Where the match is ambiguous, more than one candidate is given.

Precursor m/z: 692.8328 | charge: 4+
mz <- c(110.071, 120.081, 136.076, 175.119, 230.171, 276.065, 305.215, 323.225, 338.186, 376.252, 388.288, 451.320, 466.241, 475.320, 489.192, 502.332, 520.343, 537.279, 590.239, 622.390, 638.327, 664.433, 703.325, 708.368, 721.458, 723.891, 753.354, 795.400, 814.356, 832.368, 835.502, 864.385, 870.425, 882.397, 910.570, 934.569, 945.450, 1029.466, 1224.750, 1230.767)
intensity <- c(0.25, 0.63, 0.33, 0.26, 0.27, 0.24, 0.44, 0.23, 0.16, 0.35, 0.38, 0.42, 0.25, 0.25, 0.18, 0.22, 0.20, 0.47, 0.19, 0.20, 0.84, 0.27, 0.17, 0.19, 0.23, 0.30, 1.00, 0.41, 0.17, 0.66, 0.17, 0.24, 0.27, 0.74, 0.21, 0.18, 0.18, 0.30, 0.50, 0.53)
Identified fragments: y1 = 175.12, y2 = 338.19, y3 = 466.24, y4 = 537.28, y5 = 638.33, y6 = 753.35, y7 = 882.40, y8 = 1029.47, b4 = 489.19, b5 = 590.24, b6 = 703.33, b7 = 832.37, b8 = 945.45, b12++ = 870.43, y7-H2O = 864.39, b7-H2O = 814.36, b10-H2O++ = 723.89, C[Carbamidomethyl]D internal = 276.07, SK[TMTpro]-H2O internal = 502.33, SK[TMTpro] internal = 520.34, K[TMTpro]C[Carbamidomethyl]D internal = 708.37, SK[TMTpro]C[Carbamidomethyl]D internal = 795.40, imm. H = 110.07, imm. F = 120.08, imm. Y = 136.08, cleaved tag = 305.22
Ranking: {"YGMHTLEISK[TMTpro]C[Carbamidomethyl]DFEDTAQYR": "near certain, 99%"}
Elemental formula: C114[13C]7H183N29[15N]2O39S2
Theoretical neutral mass: 2767.2906 Da
Precursor mass error: +4.1 ppm
Bonds covered: 13 of 19
From protein: Myomesin-1 (Myom1, Q62234)
Residues the ladder does not order: Y1-H4, S9-D12

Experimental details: Organism(s): Mus musculus. The sample: material: heart. For digestion, trypsin was used. How were the spectra acquired? On Orbitrap Fusion Lumos, using HCD.